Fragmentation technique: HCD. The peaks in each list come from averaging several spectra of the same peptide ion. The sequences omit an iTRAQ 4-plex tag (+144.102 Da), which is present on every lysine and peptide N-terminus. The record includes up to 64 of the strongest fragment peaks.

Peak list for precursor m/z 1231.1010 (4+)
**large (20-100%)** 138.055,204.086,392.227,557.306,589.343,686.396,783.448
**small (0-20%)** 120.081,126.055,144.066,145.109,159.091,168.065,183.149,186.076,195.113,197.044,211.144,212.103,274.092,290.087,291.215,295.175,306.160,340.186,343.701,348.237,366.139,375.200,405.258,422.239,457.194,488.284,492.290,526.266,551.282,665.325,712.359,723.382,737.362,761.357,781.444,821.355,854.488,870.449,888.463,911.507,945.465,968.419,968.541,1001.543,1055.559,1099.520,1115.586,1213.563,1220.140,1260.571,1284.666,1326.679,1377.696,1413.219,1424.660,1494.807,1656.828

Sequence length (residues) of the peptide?
The peptide is 42 residues long.

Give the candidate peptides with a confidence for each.
TELS[Phospho]PSFINPNPLEWFAGEEPTEESEKPLTQSGGAPPPSGGK, 0.98

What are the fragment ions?
m/z 291.215: y1 +K
m/z 348.237: y2 +G
m/z 405.258: y3 +G
m/z 492.290: y4 +S
m/z 589.343: y5 +P
m/z 295.175: y5²⁺
m/z 686.396: y6 +P
m/z 343.701: y6²⁺
m/z 783.448: y7 +P
m/z 392.227: y7²⁺
m/z 854.488: y8 +A
m/z 911.507: y9 +G
m/z 1055.559: y11 +SG
m/z 1284.666: y13 +TQ
m/z 1494.807: y15 +PL
m/z 1220.140: y22²⁺
m/z 1377.696: y25²⁺ +GEE
m/z 1413.219: y26²⁺ +A
m/z 375.200: b2 +TE
m/z 488.284: b3 +L
m/z 1099.520: b8
m/z 1213.563: b9 +N
m/z 1424.660: b11 +PN
m/z 557.306: b4-H3PO4
m/z 821.355: b6-H2O
m/z 888.463: b7-H3PO4
m/z 968.419: b7-H2O
m/z 1001.543: b8-H3PO4
m/z 1115.586: b9-H3PO4
m/z 1326.679: b11-H3PO4
m/z 183.149: internal PL-CO
m/z 195.113: internal PP
m/z 211.144: internal PL
m/z 212.103: internal NP
m/z 340.186: internal PLE
m/z 422.239: internal PNPL
m/z 457.194: internal EEPT
m/z 526.266: internal PLEW
m/z 551.282: internal PNPLE
m/z 737.362: internal PNPLEW
m/z 120.081: immonium F
m/z 159.091: immonium W
m/z 145.109: tag ion

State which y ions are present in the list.
y1, y2, y3, y4, y5, y6, y7, y8, y9, y11, y13, y15, y22, y25 and y26.

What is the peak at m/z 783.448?
The ion y7 gives the peak at m/z 783.448; it corresponds to the last 7 residues (PPPSGGK), charge 1+.

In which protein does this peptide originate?
Microtubule-associated protein 1B (Map1b, P14873), residues 2091 to 2132.